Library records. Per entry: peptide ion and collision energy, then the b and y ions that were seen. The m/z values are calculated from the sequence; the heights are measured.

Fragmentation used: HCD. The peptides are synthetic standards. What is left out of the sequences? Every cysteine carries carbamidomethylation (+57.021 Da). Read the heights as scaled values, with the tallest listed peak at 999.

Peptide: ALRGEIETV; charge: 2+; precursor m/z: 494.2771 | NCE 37
118.086=371 [y1],
185.128=33 [b2],
219.134=532 [y2],
264.150=15 [b5^2],
320.692=7 [b6^2],
341.230=109 [b3],
398.251=31 [b4],
435.738=12 [b8^2],
527.294=999 [b5],
640.378=488 [b6],
769.420=863 [b7],
803.426=16 [y7],
870.468=84 [b8]

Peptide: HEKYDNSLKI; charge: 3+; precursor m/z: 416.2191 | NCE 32
132.102=950 [y1],
260.197=650 [y2],
267.109=999 [b2],
279.637=78 [b4^2],
337.151=329 [b5^2],
373.281=115 [y3],
394.172=109 [b6^2],
395.204=307 [b3],
437.688=270 [b7^2],
460.313=133 [y4],
494.230=93 [b8^2],
558.267=321 [b4],
558.278=321 [b9^2],
574.356=132 [y5],
673.294=360 [b5],
689.383=60 [y6],
787.337=141 [b6],
852.446=52 [y7],
874.369=302 [b7],
987.453=169 [b8]

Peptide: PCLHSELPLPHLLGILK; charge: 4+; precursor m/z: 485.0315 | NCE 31
147.113=781 [y1],
254.620=154 [b4^2],
258.091=137 [b2],
260.197=389 [y2],
298.136=243 [b5^2],
362.658=732 [b6^2],
371.175=241 [b3],
419.200=740 [b7^2],
427.885=500 [b11^3],
430.302=320 [y4],
445.795=999 [y8^2],
467.726=544 [b8^2],
502.337=169 [y9^2],
522.282=325 [b14^3],
522.984=168 [y14^3],
524.268=387 [b9^2],
543.386=412 [y5],
550.863=398 [y10^2],
572.795=178 [b10^2],
607.405=192 [y11^2],
614.022=258 [y16^3],
641.324=320 [b11^2],
656.471=469 [y6],
724.308=173 [b6],
782.919=370 [b14^2],
793.529=221 [y7],
837.392=313 [b7],
839.461=172 [b15^2],
890.582=611 [y8],
1047.529=139 [b9]

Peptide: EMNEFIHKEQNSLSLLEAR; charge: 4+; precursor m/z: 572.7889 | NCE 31
175.119=140 [y1],
244.645=90 [y4^2],
246.156=473 [y2],
261.090=40 [b2],
301.187=40 [y5^2],
375.199=714 [y3],
488.283=995 [y4],
601.367=337 [y5],
676.688=35 [y17^3],
688.399=999 [y6],
705.346=39 [b18^3],
744.333=52 [b12^2],
762.910=56 [y13^2],
800.875=17 [b13^2],
801.483=106 [y7],
844.391=36 [b14^2],
888.515=38 [y8]

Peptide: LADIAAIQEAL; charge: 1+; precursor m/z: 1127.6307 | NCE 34
132.102=47 [y1],
185.128=331 [b2],
203.139=85 [y2],
300.155=999 [b3],
332.182=24 [y3],
413.239=223 [b4],
460.240=47 [y4],
484.277=585 [b5],
555.314=821 [b6],
573.324=14 [y5],
668.398=100 [b7],
796.456=29 [b8],
925.499=27 [b9]

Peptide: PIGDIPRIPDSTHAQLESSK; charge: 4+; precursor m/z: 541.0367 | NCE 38
147.113=746 [y1],
211.144=367 [b2],
234.145=438 [y2],
268.166=51 [b3],
321.177=680 [y3],
375.219=150 [b7^2],
383.193=291 [b4],
450.233=790 [y8^2],
490.928=47 [b14^3],
496.277=36 [b5],
500.757=51 [y9^2],
533.614=45 [b15^3],
544.273=154 [y10^2],
555.957=55 [y15^3],
563.304=392 [y5],
593.651=170 [y16^3],
650.312=157 [y12^2],
651.001=244 [y18^3],
688.695=116 [y19^3],
691.362=469 [y6],
700.370=55 [b13^2],
762.399=999 [y7],
833.431=235 [y15^2],
899.458=207 [y8],
975.998=129 [y18^2],
1087.538=52 [y10]

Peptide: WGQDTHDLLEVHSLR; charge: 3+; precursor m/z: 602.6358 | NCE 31
175.119=265 [y1],
244.108=85 [b2],
256.651=544 [y4^2],
288.203=49 [y2],
306.185=331 [y5^2],
370.706=39 [y6^2],
372.167=185 [b3],
375.235=437 [y3],
420.667=40 [b7^2],
427.248=40 [y7^2],
512.294=767 [y4],
541.304=37 [y9^2],
598.273=31 [b10^2],
609.833=322 [y10^2],
611.362=480 [y5],
660.357=286 [y11^2],
717.870=282 [y12^2],
740.405=512 [y6],
781.900=216 [y13^2],
810.410=999 [y14^2],
816.394=255 [b14^2],
840.327=39 [b7],
853.489=233 [y7],
966.573=162 [y8],
1066.495=38 [b9],
1081.600=210 [y9],
1195.538=84 [b10]